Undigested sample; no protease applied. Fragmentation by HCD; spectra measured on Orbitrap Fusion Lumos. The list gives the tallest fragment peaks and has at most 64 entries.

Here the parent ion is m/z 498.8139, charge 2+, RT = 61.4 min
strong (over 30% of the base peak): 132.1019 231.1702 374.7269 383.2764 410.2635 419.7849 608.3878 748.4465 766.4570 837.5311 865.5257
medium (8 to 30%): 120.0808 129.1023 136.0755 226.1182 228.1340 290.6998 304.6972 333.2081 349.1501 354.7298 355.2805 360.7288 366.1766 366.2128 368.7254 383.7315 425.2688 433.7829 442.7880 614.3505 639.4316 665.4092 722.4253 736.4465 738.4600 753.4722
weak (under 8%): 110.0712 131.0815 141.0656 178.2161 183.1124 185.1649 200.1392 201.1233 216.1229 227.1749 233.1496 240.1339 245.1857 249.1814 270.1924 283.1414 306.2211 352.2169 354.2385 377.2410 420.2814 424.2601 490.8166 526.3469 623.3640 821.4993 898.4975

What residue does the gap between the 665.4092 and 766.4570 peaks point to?
Observed difference: 101.0478. Matching residue: threonine (T). Residue mass: 101.0477.

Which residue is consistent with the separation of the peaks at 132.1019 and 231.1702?
The step is 99.0683; valine (V) has residue mass 99.0684 and matches it.

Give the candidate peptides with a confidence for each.
RLLPQGTVI
ID confidence: 99%

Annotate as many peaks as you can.
y1 +I 132.1019, y2 +V 231.1702, y6 614.3505, b2 +RL 270.1924, b3 +L 383.2764, b5 +PQ 608.3878, b5^2 304.6972, b6 +G 665.4092, b6^2 333.2081, b7 +T 766.4570, b7^2 383.7315, b8 +V 865.5257, b7-18 748.4465, b7-18^2 374.7269, b8-18^2 424.2601, a3 355.2805, a7 738.4600, a8 837.5311, internal TV-18 183.1124, internal TV 201.1233, internal PQ 226.1182, internal LL 227.1749, internal PQG 283.1414

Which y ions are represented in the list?
y1, y2 and y6.

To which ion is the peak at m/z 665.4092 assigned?
The peak at m/z 665.4092 is b6: the first 6 residues (RLLPQG), charge 1+.